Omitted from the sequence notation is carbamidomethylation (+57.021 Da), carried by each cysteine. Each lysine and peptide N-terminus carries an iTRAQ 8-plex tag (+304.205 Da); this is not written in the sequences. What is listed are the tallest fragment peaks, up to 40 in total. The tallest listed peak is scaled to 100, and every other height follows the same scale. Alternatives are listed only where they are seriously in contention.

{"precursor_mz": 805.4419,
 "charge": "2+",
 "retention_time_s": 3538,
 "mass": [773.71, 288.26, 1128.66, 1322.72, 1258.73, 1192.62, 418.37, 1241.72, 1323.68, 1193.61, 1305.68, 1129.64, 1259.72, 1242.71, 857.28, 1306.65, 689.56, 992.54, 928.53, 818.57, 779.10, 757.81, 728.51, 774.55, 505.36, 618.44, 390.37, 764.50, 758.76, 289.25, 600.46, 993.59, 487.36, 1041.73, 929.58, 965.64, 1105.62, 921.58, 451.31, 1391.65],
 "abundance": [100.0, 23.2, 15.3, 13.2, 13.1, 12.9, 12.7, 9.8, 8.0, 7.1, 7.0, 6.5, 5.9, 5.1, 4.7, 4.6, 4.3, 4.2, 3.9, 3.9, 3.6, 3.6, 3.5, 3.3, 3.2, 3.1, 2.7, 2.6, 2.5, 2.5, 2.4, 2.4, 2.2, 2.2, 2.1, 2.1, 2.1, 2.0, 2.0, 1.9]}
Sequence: ISLAEM[+15.9949]LEDLR [confident, 99%]
Modified residues: oxidation on M6
Formula: C62[13C]7H120N17[15N]O23S
Calculated mass: 1608.8700 Da
Error: -0.4 ppm
Explained intensity: 39%
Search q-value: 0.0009
Source protein: 60S ribosomal export protein NMD3 (Nmd3, F6PUQ7)
Protein positions: 520-530
Neutral mass: 1608.869 Da
Residues whose order the peaks leave open: L7-D9, L10-R11
Annotated peaks: {"288.26": "y2", "390.37": "a1", "418.37": "b1", "487.36": "b2-18", "505.36": "b2", "600.46": "b3-18", "618.44": "b3", "689.56": "b4", "818.57": "b5", "921.58": "y7", "965.64": "b6", "992.54": "y8", "993.59": "y8 13C", "1105.62": "y9", "1192.62": "y10", "1193.61": "y10 13C", "1305.68": "b9-17", "1306.65": "b9-17 13C", "1322.72": "b9", "1323.68": "b9 13C"}

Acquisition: The material is from Rattus rattus. The sample: material: INS-1E insulinoma cells; strain: INS-1E. Proteins were subjected to digestion with trypsin. The measurements used LTQ Orbitrap Velos as the mass spectrometer and CID for fragmentation. Low-resolution MS/MS; allow 0.5 m/z on fragment masses.